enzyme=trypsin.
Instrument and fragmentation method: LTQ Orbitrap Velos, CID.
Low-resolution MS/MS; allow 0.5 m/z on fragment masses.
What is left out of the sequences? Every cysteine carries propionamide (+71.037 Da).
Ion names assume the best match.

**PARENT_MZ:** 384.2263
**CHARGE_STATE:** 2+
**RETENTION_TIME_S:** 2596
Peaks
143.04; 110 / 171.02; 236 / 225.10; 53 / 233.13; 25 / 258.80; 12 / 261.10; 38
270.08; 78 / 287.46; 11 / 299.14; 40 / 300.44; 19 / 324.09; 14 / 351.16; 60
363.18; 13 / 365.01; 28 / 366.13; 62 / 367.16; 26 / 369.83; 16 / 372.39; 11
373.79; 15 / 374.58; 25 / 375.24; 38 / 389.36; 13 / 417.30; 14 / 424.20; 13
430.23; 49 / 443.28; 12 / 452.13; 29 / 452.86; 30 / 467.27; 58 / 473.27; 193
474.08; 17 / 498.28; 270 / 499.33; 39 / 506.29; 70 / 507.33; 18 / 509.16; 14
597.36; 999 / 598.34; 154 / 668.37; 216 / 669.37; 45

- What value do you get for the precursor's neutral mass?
  766.438 Da; that is (m/z − 1.00728) times 2.

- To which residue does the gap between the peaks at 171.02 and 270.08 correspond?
  Here the gap is 99.06, a match for valine (V) with its residue mass of 99.07.

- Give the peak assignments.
  * 143.04 = a2
* 171.02 = b2
* 270.08 = b3
* 299.14 = y5^2
* 351.16 = y3
* 375.24 = precursor-H2O^2
* 498.28 = y4
* 499.33 = y4+i
* 597.36 = y5
* 598.34 = y5+i
* 668.37 = y6
* 669.37 = y6+i

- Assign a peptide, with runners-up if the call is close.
  VAVFGFK
Reliability: very high, 99%

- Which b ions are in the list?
  b2 and b3.

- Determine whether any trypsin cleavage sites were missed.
  No missed sites.